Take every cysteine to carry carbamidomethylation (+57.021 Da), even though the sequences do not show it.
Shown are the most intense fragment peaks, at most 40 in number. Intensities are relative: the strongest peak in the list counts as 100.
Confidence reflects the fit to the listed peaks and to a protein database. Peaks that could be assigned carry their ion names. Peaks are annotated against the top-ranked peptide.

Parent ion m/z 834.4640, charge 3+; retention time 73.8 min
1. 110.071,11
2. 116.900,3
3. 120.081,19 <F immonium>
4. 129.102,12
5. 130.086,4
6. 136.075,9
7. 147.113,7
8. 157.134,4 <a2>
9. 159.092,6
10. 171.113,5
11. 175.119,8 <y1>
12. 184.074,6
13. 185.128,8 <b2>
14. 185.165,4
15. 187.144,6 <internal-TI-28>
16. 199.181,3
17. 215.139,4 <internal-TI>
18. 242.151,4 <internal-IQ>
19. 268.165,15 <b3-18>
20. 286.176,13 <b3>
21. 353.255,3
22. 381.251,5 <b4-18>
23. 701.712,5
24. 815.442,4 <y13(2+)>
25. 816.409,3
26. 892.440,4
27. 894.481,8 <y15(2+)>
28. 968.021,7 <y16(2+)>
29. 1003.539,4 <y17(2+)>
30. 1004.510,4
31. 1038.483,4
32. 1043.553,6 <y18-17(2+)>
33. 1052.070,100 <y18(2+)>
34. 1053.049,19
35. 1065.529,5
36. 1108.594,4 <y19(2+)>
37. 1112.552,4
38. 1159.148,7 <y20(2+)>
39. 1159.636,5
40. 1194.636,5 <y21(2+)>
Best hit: IATIPAFGTIMETVIQRELLER (0.90)
Mods: none
Share of listed intensity explained: 65%
Cleavages seen: 9 of 21
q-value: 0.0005

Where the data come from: Organisms in this study: Homo sapiens and Mus musculus. Experimental condition: strain: C57BL/6; material: cerebellum; genotype: Sacs knockout; extract: whole tissue lysate (8 M urea); method: Orbitrap Exploris 480. For digestion, trypsin was used. Fragmentation type: HCD.